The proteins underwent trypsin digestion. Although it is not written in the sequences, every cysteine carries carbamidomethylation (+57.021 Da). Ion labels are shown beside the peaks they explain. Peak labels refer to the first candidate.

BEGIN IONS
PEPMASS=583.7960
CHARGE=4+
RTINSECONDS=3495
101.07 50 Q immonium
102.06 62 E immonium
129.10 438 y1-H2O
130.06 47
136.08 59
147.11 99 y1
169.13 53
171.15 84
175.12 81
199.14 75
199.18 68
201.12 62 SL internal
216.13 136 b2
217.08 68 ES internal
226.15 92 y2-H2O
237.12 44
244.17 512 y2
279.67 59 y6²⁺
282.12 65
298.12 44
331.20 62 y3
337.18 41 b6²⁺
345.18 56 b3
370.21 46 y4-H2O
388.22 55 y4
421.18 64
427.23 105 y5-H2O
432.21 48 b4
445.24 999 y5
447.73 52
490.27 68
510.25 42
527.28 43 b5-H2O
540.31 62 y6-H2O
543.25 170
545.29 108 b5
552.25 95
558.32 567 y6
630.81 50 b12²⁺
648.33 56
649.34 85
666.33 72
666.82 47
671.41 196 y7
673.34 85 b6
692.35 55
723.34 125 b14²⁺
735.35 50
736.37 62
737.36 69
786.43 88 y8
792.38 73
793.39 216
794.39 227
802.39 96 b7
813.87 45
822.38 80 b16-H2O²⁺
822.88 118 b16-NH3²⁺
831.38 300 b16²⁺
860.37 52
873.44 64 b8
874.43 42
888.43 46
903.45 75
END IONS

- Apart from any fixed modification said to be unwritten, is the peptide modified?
  No modification to report.

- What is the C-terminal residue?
  K (lysine).

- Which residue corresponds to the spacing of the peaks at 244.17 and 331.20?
  Here the gap is 87.03, a match for serine (S) with its residue mass of 87.03.

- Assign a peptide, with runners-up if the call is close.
  SKESLQEAGKSDANTDLIGGSPK, 0.99

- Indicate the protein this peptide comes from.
  Monocarboxylate transporter 1 (Slc16a1, P53986), residues 210 to 232.

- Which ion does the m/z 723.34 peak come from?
  m/z 723.34: b14²⁺, the first 14 residues (SKESLQEAGKSDAN), charge 2+.

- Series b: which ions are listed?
  b2, b3, b4, b5, b6, b7, b8, b12, b14 and b16.